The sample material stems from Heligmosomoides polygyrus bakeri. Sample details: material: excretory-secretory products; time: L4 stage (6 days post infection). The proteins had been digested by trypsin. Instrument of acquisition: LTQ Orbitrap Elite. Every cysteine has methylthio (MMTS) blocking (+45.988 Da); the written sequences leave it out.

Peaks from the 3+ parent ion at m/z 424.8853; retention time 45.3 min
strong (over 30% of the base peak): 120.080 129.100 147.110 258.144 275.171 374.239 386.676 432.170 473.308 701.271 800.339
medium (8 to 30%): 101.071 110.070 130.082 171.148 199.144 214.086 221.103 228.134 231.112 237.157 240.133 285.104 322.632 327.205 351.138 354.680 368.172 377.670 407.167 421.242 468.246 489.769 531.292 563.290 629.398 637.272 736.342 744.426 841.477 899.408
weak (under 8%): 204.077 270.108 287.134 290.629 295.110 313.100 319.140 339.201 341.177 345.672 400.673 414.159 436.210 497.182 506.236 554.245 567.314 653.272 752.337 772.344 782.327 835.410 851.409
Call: FM(+15.99)HPDGVVVQK
Assignment confidence: very high, 99%
Mods: oxidation on M2; Chemical formula: C57H89N15O16S; Calculated monoisotopic mass: 1271.6332 Da; Error: +0.6 ppm; Explained intensity: 75%; Bonds covered: 9 of 10; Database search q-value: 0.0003; Source protein: SnoaL-like domain-containing protein (HPBE_LOCUS351, A0A183F2I9); Location: 43-53; Protein's organism: Heligmosomoides polygyrus
Peak assignments: 101.071 = Q immonium, 110.070 = H immonium, 120.080 = F immonium, 171.148 = int(VV-CO), 199.144 = int(VV), 228.134 = int(VQ), 231.112 = b2-CH4SO, 237.157 = y4²⁺, 258.144 = y2-NH3, 270.108 = int(PDG), 275.171 = y2, 285.104 = int(M(+15.99)H), 295.110 = b2, 322.632 = b5²⁺, 327.205 = int(VVQ), 351.138 = b6²⁺, 368.172 = b3-CH4SO, 374.239 = y3, 400.673 = b7²⁺, 407.167 = int(HPDG), 414.159 = b3-H2O, 421.242 = y8²⁺, 432.170 = b3, 468.246 = int(PDGVV), 473.308 = y4, 489.769 = y9²⁺, 497.182 = int(M(+15.99)HPD), 531.292 = y10-CH4SO²⁺, 563.290 = y10²⁺, 567.314 = int(PDGVVV), 629.398 = y6, 637.272 = b6-CH4SO, 701.271 = b6, 736.342 = b7-CH4SO, 744.426 = y7, 772.344 = a7, 782.327 = b7-H2O, 800.339 = b7, 835.410 = b8-CH4SO, 841.477 = y8, 899.408 = b8